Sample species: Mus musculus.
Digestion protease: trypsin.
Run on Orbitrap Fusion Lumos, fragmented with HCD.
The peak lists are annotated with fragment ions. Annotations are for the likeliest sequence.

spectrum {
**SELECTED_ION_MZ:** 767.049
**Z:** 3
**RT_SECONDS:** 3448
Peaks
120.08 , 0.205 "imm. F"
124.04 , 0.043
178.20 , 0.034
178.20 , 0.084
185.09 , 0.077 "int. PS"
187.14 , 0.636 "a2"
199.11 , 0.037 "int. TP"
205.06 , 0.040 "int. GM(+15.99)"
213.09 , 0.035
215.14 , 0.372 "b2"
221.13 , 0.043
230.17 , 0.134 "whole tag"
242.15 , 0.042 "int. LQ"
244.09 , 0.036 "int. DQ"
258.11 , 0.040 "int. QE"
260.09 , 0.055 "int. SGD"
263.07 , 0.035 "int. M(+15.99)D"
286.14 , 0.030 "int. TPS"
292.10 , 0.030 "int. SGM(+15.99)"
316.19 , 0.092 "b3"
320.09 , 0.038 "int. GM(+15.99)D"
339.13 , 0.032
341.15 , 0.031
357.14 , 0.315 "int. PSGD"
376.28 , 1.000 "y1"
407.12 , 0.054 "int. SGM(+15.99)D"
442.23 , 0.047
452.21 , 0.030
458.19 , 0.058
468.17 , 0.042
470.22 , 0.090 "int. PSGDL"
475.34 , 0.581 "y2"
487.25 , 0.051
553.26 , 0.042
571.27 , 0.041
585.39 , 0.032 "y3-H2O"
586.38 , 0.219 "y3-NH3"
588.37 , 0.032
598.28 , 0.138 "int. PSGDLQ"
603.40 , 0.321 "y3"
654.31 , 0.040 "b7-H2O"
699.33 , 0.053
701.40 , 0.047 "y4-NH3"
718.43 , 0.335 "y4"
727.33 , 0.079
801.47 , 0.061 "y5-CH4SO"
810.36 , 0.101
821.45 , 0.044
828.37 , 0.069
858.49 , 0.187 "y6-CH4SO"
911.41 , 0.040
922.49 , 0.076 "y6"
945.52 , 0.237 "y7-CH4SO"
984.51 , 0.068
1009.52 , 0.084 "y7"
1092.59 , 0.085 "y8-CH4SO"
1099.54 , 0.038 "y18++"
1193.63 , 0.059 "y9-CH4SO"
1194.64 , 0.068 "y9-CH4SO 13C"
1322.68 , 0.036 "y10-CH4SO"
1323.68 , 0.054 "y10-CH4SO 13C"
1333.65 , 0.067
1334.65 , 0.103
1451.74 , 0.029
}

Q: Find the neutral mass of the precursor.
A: 2298.125 Da, calculated as (m/z − 1.00728) × 3.

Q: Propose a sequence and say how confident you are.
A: TLTPSGDLQETFSGM(+15.99)DQVK(+229.16) (confident, 99%)

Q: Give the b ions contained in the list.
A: b2 and b3.